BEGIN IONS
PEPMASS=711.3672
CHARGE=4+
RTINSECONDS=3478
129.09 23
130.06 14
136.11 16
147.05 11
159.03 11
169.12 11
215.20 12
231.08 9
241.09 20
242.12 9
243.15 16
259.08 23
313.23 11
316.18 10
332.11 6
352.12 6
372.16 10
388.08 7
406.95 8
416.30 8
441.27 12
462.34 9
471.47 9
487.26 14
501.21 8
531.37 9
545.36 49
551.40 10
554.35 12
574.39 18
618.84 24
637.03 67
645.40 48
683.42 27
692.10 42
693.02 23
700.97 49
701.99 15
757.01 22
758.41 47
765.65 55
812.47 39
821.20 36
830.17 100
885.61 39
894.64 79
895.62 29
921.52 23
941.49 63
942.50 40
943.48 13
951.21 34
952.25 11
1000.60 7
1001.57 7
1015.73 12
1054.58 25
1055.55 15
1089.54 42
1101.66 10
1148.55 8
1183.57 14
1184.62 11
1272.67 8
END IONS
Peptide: IAQLEEELEEEQGNTELINDR[Deamidated]LKK (confidence 0.20) or IAQLEEELEEEQ[Deamidated]GNTELINDRLKK (confidence 0.10) or none of these (confidence 0.70)
Neutral mass: 2841.440 Da
Fragment annotation for the leading candidate:
  129.09 y1-H2O
  147.05 y1
  313.23 b3
  545.36 y4
  765.65 y13++
  830.17 y14++
  894.64 y15++
  1000.60 y8
  1015.73 y17++

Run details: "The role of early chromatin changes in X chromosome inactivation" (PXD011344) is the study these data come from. The sample derives from Mus musculus. Sample conditions: strain: TX1072 female embryonic stem cell line or derived clone; material: embryonic stem cell nuclear extract; extract: anti-FLAG immunoprecipitation, on-bead digest. Protease: trypsin. Instrument: Orbitrap Fusion; fragmentation: HCD. Fragments were measured at unit resolution, so match them within 0.5 m/z.